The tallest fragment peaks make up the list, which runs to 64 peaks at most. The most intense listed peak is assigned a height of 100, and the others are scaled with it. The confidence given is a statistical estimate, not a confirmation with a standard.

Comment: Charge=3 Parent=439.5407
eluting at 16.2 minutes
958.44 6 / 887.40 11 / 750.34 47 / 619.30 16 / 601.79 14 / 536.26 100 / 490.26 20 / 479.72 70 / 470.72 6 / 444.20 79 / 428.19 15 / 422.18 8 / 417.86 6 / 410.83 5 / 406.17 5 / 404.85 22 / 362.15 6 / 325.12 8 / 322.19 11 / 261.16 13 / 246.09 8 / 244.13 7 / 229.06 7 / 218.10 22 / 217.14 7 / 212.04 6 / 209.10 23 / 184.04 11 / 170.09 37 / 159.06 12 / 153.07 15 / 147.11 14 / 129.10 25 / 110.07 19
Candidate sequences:
- NMLAHMETQNK, probability 0.99
Precursor error: -0.8 ppm; Share of listed intensity explained: 76%; From protein: Periplasmic chaperone Spy (spy, Q8XDZ4); Residues: 115-125; Taxon: Escherichia coli; Cleavage: one end was not made by the enzyme; Residues whose order the peaks leave open: T8-Q9
Fragment assignments: 110.07 Imm-H, 129.10 y1-H2O, 147.11 y1, 209.10 int(AH), 218.10 a2, 229.06 b2-NH3, 244.13 y2-NH3, 246.09 b2, 261.16 y2, 322.19 int(LAH), 444.20 y7++, 470.72 y8-H2O++, 479.72 y8++, 490.26 y4, 536.26 y9++, 601.79 y10++, 619.30 y5, 750.34 y6, 887.40 y7, 958.44 y8

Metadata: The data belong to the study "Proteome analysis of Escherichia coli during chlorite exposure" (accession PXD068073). Organism of origin: Escherichia coli. The digest was prepared with trypsin. Spectrometer: Orbitrap Astral.